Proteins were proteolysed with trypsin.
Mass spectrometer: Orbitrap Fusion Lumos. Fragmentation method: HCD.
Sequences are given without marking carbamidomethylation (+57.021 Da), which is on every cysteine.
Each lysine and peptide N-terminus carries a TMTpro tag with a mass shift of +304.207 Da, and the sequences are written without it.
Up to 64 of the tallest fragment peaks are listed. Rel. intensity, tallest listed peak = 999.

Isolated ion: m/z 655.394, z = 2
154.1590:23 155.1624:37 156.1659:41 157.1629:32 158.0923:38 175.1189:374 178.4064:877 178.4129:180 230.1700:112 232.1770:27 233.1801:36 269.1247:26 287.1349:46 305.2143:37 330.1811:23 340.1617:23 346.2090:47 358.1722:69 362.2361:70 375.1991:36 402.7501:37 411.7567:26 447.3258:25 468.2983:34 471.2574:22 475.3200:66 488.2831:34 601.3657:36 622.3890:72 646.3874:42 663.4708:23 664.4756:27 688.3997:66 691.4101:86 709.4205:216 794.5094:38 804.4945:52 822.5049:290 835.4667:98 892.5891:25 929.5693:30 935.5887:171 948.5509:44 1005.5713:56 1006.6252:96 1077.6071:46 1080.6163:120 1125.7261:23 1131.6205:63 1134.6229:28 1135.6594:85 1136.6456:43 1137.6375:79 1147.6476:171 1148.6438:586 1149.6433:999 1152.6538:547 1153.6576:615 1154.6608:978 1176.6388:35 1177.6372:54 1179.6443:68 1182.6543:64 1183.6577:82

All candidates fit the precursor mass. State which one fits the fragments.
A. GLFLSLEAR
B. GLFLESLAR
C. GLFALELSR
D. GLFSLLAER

Answer: D
A count of matched b and y ions gives 12 for A, 8 for B, 8 for C and 15 for D.

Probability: 0.99
Peak labels: 158.0923 = y1-17; 175.1189 = y1; 287.1349 = y2-17; 305.2143 = tag ion; 358.1722 = y3-17; 362.2361 = b1; 375.1991 = y3; 447.3258 = a2; 471.2574 = y4-17; 475.3200 = b2; 488.2831 = y4; 601.3657 = y5; 622.3890 = b3; 646.3874 = prec-18^2; 688.3997 = y6; 691.4101 = b4-18; 709.4205 = b4; 794.5094 = a5; 804.4945 = b5-18; 822.5049 = b5; 835.4667 = y7; 935.5887 = b6; 948.5509 = y8; 1006.6252 = b7; 1135.6594 = b8